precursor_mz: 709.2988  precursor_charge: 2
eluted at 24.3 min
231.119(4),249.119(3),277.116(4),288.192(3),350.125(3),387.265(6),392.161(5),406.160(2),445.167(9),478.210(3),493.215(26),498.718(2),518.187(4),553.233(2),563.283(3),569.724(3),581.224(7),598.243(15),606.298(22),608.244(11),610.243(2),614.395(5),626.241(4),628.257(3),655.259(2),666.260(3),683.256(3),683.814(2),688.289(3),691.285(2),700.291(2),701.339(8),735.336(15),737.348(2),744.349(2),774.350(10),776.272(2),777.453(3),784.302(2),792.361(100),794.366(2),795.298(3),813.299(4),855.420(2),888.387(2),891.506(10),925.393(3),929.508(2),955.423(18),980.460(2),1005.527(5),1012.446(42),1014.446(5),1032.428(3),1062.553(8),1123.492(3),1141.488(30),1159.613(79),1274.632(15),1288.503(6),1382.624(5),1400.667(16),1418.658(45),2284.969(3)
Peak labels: 493.215 y4; 606.298 y5 +I; 735.336 y6 +E; 792.361 y7 +G; 955.423 y8 +Y; 478.210 y8(2+); 1012.446 y9 +G; 1141.488 y10 +E; 277.116 b2 +EF; 406.160 b3 +E; 626.241 b5 +GY; 683.256 b6 +G; 925.393 b8 +EI; 774.350 y7-H2O; 445.167 b4-H2O; 249.119 a2; 598.243 a5; 700.291 precursor-H2O(2+)
Peptide call: EFEGYGEITGC(+57.02)R - 99%
Modifications: carbamidomethylation on C11
Calculated monoisotopic mass: 1416.5980 Da
Mass error: -10.5 ppm
Backbone bonds with an ion: 7 of 11
Residues the ladder does not order: E1-F2, T9-R12

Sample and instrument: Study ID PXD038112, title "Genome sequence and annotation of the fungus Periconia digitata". Biological source: Periconia digitata. Sample conditions: strain: Y3 (CNCM I-4278); material: mycelium. Proteins were digested with trypsin. Tandem mass spectra were obtained on timsTOF Pro.